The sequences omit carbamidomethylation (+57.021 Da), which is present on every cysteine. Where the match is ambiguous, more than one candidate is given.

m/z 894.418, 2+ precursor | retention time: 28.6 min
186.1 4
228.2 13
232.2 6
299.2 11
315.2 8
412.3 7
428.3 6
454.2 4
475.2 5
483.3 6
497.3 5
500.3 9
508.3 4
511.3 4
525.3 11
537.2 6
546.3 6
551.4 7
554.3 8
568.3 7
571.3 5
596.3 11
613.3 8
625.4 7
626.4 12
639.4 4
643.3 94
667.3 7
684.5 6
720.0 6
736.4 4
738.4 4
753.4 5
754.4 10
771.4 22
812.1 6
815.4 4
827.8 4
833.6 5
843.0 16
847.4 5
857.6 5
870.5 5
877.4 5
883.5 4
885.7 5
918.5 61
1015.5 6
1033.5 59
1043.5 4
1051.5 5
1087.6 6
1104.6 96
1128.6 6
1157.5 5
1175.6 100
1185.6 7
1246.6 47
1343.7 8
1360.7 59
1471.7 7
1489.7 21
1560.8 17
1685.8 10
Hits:
1. INAENAAADFQPANEGR (high, 99%)
Monoisotopic mass: 1786.8234 Da
Cleavages seen: 13 of 16
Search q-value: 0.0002
Order not shown by the fragments: I1-N2, N14-E15, G16-R17
Identified fragments: y2 (232.2), y4 (475.2), y5 (546.3), y6 (643.3), y7 (771.4), y8 (918.5), y9 (1033.5), y10 (1104.6), y11 (1175.6), y12 (1246.6), y13 (1360.7), y14 (1489.7), y15 (1560.8), b2 (228.2), b3 (299.2), b4 (428.3), b6 (613.3), b7 (684.5), b9 (870.5), y6-H2O (625.4), y6-NH3 (626.4), y7-H2O (753.4), y7-NH3 (754.4), y9-H2O (1015.5), y9-H2O++ (508.3), y10-NH3 (1087.6), y11-H2O (1157.5), y13-NH3 (1343.7), y14-H2O (1471.7), y14-H2O++ (736.4), b5-NH3 (525.3), b6-NH3 (596.3), b7-NH3 (667.3), b8-NH3 (738.4), b11-NH3 (1128.6), precursor-H2O++ (885.7)

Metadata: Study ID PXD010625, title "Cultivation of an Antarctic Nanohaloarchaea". Protein digestion was performed with trypsin. The instrument used was Orbitrap Fusion Lumos. Expect fragment mass errors of up to 0.5 m/z.